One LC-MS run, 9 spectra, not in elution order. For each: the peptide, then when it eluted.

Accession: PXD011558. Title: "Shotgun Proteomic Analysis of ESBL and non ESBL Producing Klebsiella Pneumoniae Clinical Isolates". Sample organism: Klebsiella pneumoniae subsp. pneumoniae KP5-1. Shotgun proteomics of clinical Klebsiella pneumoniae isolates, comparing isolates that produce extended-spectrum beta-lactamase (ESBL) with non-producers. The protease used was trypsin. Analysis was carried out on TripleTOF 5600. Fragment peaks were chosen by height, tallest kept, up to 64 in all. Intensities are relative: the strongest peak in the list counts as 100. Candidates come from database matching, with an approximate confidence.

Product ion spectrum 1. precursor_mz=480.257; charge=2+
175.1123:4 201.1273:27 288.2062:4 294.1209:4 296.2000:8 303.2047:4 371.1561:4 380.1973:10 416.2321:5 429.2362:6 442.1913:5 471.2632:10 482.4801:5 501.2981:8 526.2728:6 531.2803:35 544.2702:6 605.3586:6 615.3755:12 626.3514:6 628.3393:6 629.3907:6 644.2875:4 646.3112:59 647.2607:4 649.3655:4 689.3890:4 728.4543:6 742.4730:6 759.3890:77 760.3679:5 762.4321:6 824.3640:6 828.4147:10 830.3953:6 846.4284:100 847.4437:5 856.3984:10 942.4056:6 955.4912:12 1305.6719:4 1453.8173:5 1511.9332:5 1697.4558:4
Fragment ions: y1 (175.1123), y2 (288.2062), y4 (531.2803), y5 (646.3112), y6 (759.3890), y6^2 (380.1973), y7 (846.4284), b2 (201.1273), b4 (429.2362), b5 (544.2702), y7-H2O (828.4147), b3-H2O (296.2000), parent-H2O^2 (471.2632), y7+i (847.4437)
Hits:
* LSLDDQLR 0.99
Eluted at 24.3 min

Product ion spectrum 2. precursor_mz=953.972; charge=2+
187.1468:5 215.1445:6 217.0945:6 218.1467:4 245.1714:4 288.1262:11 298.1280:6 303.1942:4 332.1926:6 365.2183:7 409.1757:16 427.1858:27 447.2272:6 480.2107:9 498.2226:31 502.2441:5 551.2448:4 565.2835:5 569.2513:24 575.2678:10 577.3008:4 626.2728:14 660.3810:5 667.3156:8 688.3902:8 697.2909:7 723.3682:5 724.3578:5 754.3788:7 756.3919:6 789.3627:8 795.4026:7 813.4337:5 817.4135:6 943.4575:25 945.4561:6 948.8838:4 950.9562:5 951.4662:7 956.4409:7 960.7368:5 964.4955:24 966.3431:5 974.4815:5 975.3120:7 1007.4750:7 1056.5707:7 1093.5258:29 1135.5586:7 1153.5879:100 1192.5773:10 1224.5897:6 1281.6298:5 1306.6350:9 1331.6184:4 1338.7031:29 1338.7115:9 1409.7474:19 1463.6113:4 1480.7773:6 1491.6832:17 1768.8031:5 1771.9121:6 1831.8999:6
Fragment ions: y2 (218.1467), y3 (365.2183), y5 (565.2835), y7 (723.3682), y9 (943.4575), y10 (1056.5707), y11 (1153.5879), y11^2 (577.3008), y13 (1338.7031), y14 (1409.7474), y15 (1480.7773), b3 (298.1280), b4 (427.1858), b5 (498.2226), b6 (569.2513), b7 (626.2728), b8 (754.3788), b10 (964.4955), y11-H2O (1135.5586), b4-H2O (409.1757), b5-H2O (480.2107), b6-H2O (551.2448), b11-H2O^2 (502.2441), b13-NH3 (1224.5897), parent-NH3^2 (945.4561)
Hits:
* (pyro)-QVSEAAGKPLGYGTAEFAK 0.99
Probable second peptide in the scan: TLAEGQNVEFEIQDGQK, 2+, precursor 953.46. Ions: y3 (332.1926), y7 (817.4135), y9 (1093.5258), y10 (1192.5773), y11 (1306.6350)
Eluted at 27.1 min

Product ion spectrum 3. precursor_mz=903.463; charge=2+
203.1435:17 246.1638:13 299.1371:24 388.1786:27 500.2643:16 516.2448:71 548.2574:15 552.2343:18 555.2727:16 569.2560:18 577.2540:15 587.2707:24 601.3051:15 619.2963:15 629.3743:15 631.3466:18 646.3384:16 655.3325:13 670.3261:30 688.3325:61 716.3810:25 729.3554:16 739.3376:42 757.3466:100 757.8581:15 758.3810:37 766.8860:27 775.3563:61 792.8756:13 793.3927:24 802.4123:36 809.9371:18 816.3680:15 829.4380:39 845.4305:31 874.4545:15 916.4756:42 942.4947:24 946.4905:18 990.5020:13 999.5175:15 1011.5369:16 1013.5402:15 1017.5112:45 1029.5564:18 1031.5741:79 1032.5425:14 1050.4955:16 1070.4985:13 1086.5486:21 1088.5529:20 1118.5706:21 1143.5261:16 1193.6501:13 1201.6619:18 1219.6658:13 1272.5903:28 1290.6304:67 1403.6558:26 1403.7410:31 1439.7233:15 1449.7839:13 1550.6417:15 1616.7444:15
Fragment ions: y2 (203.1435), y10 (1031.5741), y11 (1118.5706), y12 (1219.6658), b4 (388.1786), b5 (516.2448), b6 (587.2707), b7 (688.3325), b8 (775.3563), b11 (1086.5486), b12 (1143.5261), b13 (1290.6304), b14 (1403.7410), y10-H2O (1013.5402), y12-H2O (1201.6619), b3-H2O (299.1371), b6-H2O (569.2560), b7-H2O (670.3261), b8-H2O (757.3466), b13-H2O (1272.5903)
Hits:
* STQAQATSPLTGFLEALA 0.99
Eluted at 44.8 min

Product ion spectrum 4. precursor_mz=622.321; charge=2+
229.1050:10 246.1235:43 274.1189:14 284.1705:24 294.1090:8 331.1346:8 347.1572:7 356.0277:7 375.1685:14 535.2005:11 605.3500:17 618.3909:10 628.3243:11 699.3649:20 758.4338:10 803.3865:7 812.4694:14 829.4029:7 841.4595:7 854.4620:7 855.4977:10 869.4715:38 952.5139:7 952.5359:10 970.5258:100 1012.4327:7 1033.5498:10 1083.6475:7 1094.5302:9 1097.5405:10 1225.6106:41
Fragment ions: y2 (284.1705), y6 (699.3649), y7 (812.4694), y8 (869.4715), y9 (970.5258), y10 (1083.6475), b2 (274.1189), b3 (375.1685), b10 (1097.5405), y9-H2O (952.5139), b6-H2O (628.3243), b8-H2O (829.4029), a2 (246.1235)
Hits:
* C(cam)LTGLTSNIHK 0.99
Eluted at 20.8 min

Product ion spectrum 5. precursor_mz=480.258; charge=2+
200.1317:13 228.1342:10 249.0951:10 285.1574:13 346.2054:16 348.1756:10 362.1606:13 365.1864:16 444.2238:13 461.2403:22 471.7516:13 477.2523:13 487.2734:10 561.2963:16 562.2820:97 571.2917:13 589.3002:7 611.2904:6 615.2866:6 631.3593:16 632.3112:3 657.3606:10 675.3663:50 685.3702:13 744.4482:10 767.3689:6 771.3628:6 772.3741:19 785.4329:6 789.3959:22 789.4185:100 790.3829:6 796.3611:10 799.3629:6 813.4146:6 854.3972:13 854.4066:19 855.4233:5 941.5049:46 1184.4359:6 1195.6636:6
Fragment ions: y3 (346.2054), y4 (461.2403), y5 (562.2820), y6 (675.3663), y7 (789.4185), b3 (285.1574), b7 (685.3702), b8 (813.4146), y4-NH3 (444.2238), y6-H2O (657.3606), y7-NH3 (772.3741), b8-NH3 (796.3611), parent-NH3^2 (471.7516), LN internal (228.1342)
Hits:
* GLNLTDAQK 0.99
Eluted at 19.4 min

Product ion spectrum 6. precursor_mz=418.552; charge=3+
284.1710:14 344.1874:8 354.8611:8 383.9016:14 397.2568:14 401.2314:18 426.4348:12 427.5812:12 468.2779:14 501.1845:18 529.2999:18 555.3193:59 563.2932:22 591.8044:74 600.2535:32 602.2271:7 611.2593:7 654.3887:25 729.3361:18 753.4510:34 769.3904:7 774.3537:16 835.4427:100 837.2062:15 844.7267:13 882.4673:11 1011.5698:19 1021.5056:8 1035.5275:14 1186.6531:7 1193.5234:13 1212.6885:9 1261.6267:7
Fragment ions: y2 (284.1710), y3 (397.2568), y4 (468.2779), y5 (555.3193), y6 (654.3887), y7 (753.4510), y8 (882.4673), y9 (1011.5698), y10^2 (563.2932), y11^2 (591.8044), b5 (501.1845), b6 (600.2535)
Hits:
* AGNEEVVSAIHK 0.99
Eluted at 17.7 min

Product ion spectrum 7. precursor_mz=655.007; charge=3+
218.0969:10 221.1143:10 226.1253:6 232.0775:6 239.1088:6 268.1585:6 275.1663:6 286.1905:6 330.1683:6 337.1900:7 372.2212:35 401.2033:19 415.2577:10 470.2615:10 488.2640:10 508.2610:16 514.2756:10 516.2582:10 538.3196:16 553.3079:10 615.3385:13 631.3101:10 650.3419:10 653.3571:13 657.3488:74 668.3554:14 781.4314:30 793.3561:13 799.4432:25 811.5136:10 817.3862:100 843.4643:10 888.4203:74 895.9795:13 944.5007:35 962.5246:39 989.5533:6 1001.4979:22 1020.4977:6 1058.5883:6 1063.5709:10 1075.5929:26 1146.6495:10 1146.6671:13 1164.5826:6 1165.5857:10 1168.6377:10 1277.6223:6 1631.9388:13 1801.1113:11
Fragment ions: y2 (275.1663), y3 (372.2212), y6 (657.3488), y7 (817.3862), y8 (888.4203), y9 (1001.4979), y10 (1164.5826), y11 (1277.6223), y16^2 (895.9795), b4 (401.2033), b6 (615.3385), b8 (799.4432), b9 (962.5246), b10 (1075.5929), b11 (1146.6495), b3-H2O (268.1585), b7-H2O (668.3554), b8-H2O (781.4314), b9-H2O (944.5007), AC(cam) internal (232.0775), TLD internal (330.1683)
Hits:
* ATLDTLALYLAC(cam)GIDPQK 0.98
Eluted at 42.6 min

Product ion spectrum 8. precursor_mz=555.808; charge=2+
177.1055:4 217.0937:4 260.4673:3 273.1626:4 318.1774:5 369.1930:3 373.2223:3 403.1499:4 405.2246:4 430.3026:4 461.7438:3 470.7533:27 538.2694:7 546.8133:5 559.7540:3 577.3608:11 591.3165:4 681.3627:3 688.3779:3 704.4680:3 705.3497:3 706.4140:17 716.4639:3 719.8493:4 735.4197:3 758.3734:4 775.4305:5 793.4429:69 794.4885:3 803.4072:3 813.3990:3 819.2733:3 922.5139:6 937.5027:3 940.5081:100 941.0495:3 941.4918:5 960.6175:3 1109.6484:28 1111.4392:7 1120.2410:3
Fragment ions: y4 (430.3026), y5 (577.3608), y6 (706.4140), y7 (793.4429), y8 (940.5081), y8^2 (470.7533), b3 (318.1774), b4 (405.2246), y6-H2O (688.3779), y7-H2O (775.4305), y8-H2O (922.5139), y8-H2O^2 (461.7438), parent-H2O^2 (546.8133)
Hits:
* GIFSEFGLLK 0.99
Eluted at 39.8 min

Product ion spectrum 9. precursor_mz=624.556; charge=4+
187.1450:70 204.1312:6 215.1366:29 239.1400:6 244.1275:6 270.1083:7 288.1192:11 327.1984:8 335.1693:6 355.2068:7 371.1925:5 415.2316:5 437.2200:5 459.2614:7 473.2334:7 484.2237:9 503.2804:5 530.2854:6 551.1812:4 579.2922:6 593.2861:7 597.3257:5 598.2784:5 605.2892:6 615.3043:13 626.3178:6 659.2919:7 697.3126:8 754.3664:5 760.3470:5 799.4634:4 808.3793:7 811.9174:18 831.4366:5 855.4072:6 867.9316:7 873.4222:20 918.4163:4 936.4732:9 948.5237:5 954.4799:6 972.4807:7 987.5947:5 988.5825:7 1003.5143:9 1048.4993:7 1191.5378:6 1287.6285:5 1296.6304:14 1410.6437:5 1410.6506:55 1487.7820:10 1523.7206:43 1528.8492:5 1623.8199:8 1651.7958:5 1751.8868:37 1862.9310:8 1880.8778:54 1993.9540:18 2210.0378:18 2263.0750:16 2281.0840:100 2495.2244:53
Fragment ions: y2 (204.1312), y3 (335.1693), y7 (808.3793), y8 (936.4732), y11^2 (605.2892), y12 (1296.6304), y13 (1410.6506), y14 (1523.7206), y15^2 (811.9174), y17 (1880.8778), y18 (1993.9540), y20 (2210.0378), y21 (2281.0840), b2 (215.1366), b8 (873.4222), b9 (972.4807), y5-H2O^2 (288.1192), y11-H2O (1191.5378), y13-NH3^2 (697.3126), y16-NH3^2 (867.9316), y21-H2O (2263.0750), b5-H2O (484.2237), b6-H2O (597.3257), b8-H2O (855.4072), b9-H2O (954.4799), a2 (187.1450), parent (2495.2244), DK internal (244.1275), VLN internal (327.1984)
Hits:
* TLADTLEEVLNSSADKSKEEMGK 0.99
Eluted at 38.4 min